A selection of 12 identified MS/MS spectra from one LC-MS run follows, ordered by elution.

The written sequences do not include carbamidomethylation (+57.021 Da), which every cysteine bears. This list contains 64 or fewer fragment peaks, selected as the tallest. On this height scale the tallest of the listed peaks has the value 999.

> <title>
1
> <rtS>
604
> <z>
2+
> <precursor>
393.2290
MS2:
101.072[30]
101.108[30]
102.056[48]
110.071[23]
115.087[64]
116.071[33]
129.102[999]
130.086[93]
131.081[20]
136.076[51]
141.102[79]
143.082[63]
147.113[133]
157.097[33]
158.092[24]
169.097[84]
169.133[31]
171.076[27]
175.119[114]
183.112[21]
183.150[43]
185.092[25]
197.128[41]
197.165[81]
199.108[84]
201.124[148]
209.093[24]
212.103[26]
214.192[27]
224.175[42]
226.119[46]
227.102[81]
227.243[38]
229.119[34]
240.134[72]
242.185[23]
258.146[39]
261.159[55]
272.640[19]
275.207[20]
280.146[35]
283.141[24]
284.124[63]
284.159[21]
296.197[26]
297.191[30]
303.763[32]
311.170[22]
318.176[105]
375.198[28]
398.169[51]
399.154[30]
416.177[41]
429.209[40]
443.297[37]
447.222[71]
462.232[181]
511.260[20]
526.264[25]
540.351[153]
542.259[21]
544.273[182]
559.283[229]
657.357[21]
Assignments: y1 +K 147.113 | y2 +N 261.159 | y3 +G 318.176 | y4 +E 447.222 | y5 +P 544.273 | y5++ 272.640 | y6 +L 657.357 | b2 +KL 242.185 | y1-H2O 129.102 | y1-NH3 130.086 | y4-H2O 429.209 | y5-H2O 526.264 | b2-H2O 224.175 | b6-H2O++ 311.170 | a1 101.108 | a2 214.192 | E immonium 102.056
Proposed peptides:
1. KLPEGNK | 0.99

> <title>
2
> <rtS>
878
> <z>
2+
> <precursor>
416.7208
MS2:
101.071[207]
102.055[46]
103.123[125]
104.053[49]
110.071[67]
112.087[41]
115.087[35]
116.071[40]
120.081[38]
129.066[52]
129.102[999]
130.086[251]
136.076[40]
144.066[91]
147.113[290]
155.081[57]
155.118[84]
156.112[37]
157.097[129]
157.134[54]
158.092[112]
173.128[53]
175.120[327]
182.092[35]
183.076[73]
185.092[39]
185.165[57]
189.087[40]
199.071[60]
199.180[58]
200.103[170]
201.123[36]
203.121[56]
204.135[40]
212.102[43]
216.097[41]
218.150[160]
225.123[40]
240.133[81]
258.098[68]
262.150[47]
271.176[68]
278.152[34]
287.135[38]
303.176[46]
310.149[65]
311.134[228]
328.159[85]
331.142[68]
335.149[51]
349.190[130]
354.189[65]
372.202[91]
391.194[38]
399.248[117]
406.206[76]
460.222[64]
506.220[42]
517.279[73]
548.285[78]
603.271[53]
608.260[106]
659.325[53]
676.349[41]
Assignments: y1 +K 147.113 | y2 +A 218.150 | y3 +M 349.190 | y5 +AQ 548.285 | y6 +Q 676.349 | b2 +GV 157.097 | y1-NH3 130.086 | y2-NH3 201.123 | y4-NH3 460.222 | a2 129.102 | internal QAQ 328.159 | internal AQM 331.142 | Q immonium 101.071 | M immonium 104.053
Proposed peptides:
1. GVQAQMAK | 0.99

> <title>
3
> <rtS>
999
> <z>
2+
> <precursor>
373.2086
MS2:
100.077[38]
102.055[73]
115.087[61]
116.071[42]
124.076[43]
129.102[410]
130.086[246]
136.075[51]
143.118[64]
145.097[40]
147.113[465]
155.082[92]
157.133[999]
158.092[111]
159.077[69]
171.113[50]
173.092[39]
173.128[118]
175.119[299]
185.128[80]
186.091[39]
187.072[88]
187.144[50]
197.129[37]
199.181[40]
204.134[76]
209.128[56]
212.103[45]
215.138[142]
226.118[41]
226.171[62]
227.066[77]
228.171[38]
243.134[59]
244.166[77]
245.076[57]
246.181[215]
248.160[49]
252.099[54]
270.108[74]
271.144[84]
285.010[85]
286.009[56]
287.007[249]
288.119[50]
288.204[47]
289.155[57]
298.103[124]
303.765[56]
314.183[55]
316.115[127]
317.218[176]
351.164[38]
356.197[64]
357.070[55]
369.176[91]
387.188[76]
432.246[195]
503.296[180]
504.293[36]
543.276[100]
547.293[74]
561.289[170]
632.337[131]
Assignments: y1 +K 147.113 | y2 +V 246.181 | y3 +A 317.218 | y4 +D 432.246 | y5 +E 561.289 | b2 +AI 185.128 | y1-H2O 129.102 | y1-NH3 130.086 | y2-H2O 228.171 | y5-H2O 543.276 | a2 157.133 | internal EDA-H2O 298.103 | internal EDA 316.115 | E immonium 102.055
Proposed peptides:
1. AIEDAVK | 0.98

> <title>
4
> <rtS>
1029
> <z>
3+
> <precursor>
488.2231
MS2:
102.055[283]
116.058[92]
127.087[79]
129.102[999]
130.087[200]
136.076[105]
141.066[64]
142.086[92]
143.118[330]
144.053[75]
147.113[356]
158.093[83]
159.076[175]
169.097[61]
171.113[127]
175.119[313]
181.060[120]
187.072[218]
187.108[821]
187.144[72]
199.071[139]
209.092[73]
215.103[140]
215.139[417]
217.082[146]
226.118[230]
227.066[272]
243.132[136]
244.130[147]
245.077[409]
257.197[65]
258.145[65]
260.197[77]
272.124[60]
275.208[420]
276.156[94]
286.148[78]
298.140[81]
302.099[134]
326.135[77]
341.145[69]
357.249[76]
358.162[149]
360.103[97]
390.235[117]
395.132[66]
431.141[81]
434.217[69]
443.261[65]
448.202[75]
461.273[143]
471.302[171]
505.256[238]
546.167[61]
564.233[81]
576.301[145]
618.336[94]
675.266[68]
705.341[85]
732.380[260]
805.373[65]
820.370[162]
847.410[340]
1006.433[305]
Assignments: y1 +K 147.113 | y2 +K 275.208 | y3 +D 390.235 | y4 +A 461.273 | y5 +D 576.301 | y6 +E 705.341 | y7 +D 820.370 | y9 +GE 1006.433 | b2 +IE 243.132 | b3 +D 358.162 | y1-H2O 129.102 | y1-NH3 130.087 | y2-H2O 257.197 | y3-NH3++ 187.108 | y4-H2O 443.261 | a2 215.139 | internal DVG 272.124 | internal GED 302.099 | internal DED 360.103 | internal GEDE 431.141 | E immonium 102.055
Proposed peptides:
1. IEDVGEDEDADKK | 0.99

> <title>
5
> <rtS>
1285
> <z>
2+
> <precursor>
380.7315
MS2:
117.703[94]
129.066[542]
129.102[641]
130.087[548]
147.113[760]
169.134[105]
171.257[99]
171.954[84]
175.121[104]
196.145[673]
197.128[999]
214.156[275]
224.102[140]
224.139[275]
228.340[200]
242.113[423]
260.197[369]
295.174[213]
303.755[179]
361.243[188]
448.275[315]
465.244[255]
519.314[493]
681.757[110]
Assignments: y1 +K 147.113 | y2 +L 260.197 | y3 +T 361.243 | y4 +S 448.275 | y5 +A 519.314 | y1-H2O 129.102 | y1-NH3 130.087 | b2-H2O 224.139 | b3-H2O 295.174 | a2 214.156
Proposed peptides:
1. QIASTLK | 0.99

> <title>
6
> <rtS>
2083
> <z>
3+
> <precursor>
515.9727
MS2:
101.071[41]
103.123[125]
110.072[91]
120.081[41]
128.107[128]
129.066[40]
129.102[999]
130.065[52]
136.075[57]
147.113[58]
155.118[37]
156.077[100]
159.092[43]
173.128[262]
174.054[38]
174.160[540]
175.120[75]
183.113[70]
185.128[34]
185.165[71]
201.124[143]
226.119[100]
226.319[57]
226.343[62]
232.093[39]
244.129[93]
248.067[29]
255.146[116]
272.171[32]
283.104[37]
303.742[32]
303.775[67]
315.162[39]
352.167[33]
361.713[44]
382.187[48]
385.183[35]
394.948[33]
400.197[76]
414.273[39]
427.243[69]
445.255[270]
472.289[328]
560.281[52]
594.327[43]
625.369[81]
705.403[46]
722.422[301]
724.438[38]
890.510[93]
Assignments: y1 +K 147.113 | y4 +GPL 414.273 | y6 +PN 625.369 | y7 +P 722.422 | y7++ 361.713 | y9 +PA 890.510 | b2 +VT 201.124 | y1-H2O 129.102 | y7-NH3 705.403 | b2-H2O 183.113 | a2 173.128
Proposed peptides:
1. VTVIDKPAPPNGPLK | 0.90

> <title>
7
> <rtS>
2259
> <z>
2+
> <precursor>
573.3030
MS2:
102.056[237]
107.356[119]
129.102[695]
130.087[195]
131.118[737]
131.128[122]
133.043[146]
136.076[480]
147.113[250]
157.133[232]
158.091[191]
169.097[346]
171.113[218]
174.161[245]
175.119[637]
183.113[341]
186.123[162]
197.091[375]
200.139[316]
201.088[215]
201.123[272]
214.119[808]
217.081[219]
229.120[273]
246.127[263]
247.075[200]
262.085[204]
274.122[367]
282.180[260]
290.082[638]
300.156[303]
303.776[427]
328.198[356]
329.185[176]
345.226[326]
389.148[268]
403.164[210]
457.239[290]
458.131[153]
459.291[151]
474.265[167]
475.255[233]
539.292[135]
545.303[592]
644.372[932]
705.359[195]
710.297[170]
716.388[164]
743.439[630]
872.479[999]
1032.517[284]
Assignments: y1 +R 175.119 | y3 +VA 345.226 | y4 +E 474.265 | y5 +A 545.303 | y6 +V 644.372 | y7 +V 743.439 | y8 +E 872.479 | y9 +C 1032.517 | b2 +IC 274.122 | b3 +E 403.164 | y1-NH3 158.091 | y3-NH3 328.198 | y4-NH3 457.239 | a2 246.127 | internal VAE 300.156 | internal CEV 389.148 | E immonium 102.056 | C(cam) immonium 133.043
Proposed peptides:
1. ICEVVAEVAR | 0.99

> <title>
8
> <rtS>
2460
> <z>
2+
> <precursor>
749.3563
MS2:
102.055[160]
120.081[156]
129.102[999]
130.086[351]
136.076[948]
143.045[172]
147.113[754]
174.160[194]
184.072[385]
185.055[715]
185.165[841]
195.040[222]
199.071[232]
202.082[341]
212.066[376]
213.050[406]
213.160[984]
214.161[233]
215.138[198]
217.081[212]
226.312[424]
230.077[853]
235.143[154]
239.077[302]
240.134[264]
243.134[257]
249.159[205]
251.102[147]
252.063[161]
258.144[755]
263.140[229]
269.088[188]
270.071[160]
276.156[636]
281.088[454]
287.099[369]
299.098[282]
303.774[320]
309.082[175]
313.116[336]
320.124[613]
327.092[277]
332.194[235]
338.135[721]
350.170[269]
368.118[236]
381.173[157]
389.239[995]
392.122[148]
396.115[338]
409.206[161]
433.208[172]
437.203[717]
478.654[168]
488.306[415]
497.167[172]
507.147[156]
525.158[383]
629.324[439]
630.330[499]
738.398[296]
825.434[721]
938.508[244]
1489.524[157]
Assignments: y1 +K 147.113 | y2 +E 276.156 | y3 +I 389.239 | y4 +V 488.306 | y6 +SY 738.398 | y7 +S 825.434 | y8 +I 938.508 | b2 +DN 230.077 | b3 +G 287.099 | y1-H2O 129.102 | y1-NH3 130.086 | y2-H2O 258.144 | b2-H2O 212.066 | b2-NH3 213.050 | b3-H2O 269.088 | b3-NH3 270.071 | b4-NH3 327.092 | a2 202.082 | internal SSY-H2O 320.124 | internal SSY 338.135 | internal SYV 350.170 | internal SSYV 437.203 | E immonium 102.055 | Y immonium 136.076
Proposed peptides:
1. DNGGSEISSYVIEK | 0.99

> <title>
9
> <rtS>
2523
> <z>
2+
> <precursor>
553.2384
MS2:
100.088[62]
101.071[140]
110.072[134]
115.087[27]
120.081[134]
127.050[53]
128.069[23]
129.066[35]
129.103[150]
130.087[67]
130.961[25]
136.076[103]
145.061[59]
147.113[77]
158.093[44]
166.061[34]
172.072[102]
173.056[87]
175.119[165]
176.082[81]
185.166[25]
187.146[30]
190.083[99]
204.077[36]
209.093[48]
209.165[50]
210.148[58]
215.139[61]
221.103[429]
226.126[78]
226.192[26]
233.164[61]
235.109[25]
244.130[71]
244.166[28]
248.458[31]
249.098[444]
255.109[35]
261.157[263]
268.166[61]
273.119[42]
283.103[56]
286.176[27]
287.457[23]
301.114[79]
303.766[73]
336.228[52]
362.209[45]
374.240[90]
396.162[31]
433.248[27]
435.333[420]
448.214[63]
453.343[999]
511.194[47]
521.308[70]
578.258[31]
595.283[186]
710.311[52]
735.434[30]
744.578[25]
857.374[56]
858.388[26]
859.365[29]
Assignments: y1 +R 175.119 | y4 +GTD 448.214 | y5 +F 595.283 | y6 +D 710.311 | y7 +F 857.374 | b2 +(pyro)-QH 249.098 | b3 +F 396.162 | b4 +D 511.194 | y1-NH3 158.093 | y2-NH3 273.119 | y5-NH3 578.258 | a2 221.103 | Q immonium 101.071 | H immonium 110.072 | F immonium 120.081
Proposed peptides:
1. (pyro)-QHFDFGTDR | 0.99

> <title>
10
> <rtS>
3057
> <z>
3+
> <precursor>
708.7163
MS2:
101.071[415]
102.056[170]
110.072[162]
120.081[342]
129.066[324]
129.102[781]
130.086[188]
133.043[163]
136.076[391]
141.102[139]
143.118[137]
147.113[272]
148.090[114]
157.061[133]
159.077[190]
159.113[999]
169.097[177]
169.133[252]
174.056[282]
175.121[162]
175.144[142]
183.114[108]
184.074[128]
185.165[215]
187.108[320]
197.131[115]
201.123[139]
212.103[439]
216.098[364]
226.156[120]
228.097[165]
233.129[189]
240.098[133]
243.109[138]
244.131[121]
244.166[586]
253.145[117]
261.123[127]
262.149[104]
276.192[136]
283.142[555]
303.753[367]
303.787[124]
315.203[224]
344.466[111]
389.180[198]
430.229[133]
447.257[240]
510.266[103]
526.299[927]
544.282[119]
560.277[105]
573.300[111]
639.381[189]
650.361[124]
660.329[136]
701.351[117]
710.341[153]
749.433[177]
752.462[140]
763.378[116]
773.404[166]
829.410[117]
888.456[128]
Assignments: y1 +K 147.113 | y2 +P 244.166 | y3 +A 315.203 | y5 +PN 526.299 | y6 +L 639.381 | y7 +L 752.462 | b2 +SV 187.108 | b4 +DK 430.229 | b6 +ET 660.329 | b7 +L 773.404 | y1-H2O 129.102 | y1-NH3 130.086 | y2-H2O 226.156 | b2-H2O 169.097 | a2 159.113 | internal PNA 283.142 | Q immonium 101.071 | E immonium 102.056
Proposed peptides:
1. SVDKETLNQAASQLLPNAPK | 0.99

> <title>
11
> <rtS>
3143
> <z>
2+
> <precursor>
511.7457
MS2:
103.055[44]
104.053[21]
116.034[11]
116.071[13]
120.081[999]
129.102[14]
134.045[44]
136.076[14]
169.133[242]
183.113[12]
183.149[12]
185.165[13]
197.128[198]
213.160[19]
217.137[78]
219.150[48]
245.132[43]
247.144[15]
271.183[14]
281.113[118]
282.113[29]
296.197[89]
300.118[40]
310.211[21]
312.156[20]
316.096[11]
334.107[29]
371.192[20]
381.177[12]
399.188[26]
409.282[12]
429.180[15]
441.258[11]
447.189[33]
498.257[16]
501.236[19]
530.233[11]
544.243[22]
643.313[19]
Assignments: y1 +D 134.045 | y2 +F 281.113 | b2 +LM 245.132 | b4 +SD 447.189 | b5 +P 544.243 | b6 +V 643.313 | y1-H2O 116.034 | b4-H2O 429.180 | a2 217.137 | internal PV-CO 169.133 | internal PV 197.128 | internal VF-CO 219.150 | internal VF 247.144 | internal PVV 296.197 | internal SDP 300.118 | internal DPV 312.156 | internal MSD-H2O 316.096 | internal MSD 334.107 | internal SDPV 399.188 | M immonium 104.053 | F immonium 120.081
Proposed peptides:
1. LMSDPVVFD | 0.99

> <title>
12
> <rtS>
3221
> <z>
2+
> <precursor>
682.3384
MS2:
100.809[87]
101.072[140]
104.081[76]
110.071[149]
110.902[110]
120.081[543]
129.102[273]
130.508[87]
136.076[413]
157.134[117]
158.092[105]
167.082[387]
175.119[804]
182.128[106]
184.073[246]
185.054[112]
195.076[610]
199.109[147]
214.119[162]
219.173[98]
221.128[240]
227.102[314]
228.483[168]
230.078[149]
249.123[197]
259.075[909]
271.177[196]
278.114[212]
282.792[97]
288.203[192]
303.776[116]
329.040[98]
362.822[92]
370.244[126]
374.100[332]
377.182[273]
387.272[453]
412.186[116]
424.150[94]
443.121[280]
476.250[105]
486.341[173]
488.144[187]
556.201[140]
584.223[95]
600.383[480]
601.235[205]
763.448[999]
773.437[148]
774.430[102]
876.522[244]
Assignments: y1 +R 175.119 | y2 +I 288.203 | y3 +V 387.272 | y4 +V 486.341 | y5 +N 600.383 | y6 +Y 763.448 | y7 +I 876.522 | b2 +(pyro)-QM(ox) 259.075 | b3 +D 374.100 | b4 +N 488.144 | b5 +I 601.235 | y1-NH3 158.092 | y2-NH3 271.177 | y3-NH3 370.244 | b2-CH4SO 195.076 | b4-CH4SO 424.150 | internal NV 214.119 | internal DN 230.078 | internal YN 278.114 | internal YNV 377.182 | internal YNVV 476.250 | Q immonium 101.072 | Y immonium 136.076
Proposed peptides:
1. (pyro)-QM(ox)DNIYNVVIR | 0.99

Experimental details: Material from Drosophila melanogaster was analysed. Sample details: extract: affinity pull-down. Cleavage enzyme: trypsin. Fragmentation was carried out by HCD, with Q Exactive as the instrument.